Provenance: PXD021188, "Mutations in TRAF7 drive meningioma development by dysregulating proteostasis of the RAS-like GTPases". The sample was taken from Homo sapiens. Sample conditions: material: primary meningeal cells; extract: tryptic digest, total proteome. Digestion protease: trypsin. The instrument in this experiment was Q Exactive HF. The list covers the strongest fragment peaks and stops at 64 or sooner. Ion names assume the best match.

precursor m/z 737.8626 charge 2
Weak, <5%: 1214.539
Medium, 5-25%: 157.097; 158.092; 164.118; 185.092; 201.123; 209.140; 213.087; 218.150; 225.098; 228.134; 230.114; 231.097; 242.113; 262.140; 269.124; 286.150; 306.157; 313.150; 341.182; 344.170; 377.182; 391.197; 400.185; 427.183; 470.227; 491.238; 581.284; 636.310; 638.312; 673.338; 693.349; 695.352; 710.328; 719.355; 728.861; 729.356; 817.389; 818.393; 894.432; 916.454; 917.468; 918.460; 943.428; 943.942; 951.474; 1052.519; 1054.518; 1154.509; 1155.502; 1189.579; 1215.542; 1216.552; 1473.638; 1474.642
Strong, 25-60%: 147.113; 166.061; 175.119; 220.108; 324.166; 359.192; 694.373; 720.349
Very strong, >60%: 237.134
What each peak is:
| m/z | ion |
|---|---|
| 175.119 | y1 +R |
| 581.284 | y4 +QMF |
| 710.328 | y5 +E |
| 951.474 | y7 +QL |
| 1052.519 | y8 +T |
| 1189.579 | y9 +H |
| 673.338 | y10^2+ +R |
| 286.150 | b2 +ER |
| 894.432 | b7 |
| 158.092 | y1-17 |
| 269.124 | b2-17 |
| 728.861 | precursor-18^2+ |
| 729.356 | precursor-17^2+ |
Leading candidate: ERHTQLEQMFR
Assignment confidence: 99%
Not ruled out: -
Molecular formula: C62H99N21O19S
Backbone bonds with an ion: 7 of 10
Source protein: Ribosome maturation protein SBDS (SBDS, Q9Y3A5)
Location: 99-109
Organism: Homo sapiens
Observed mass: 1473.711 Da
Order not shown by the fragments: Q5-L6, Q8-F10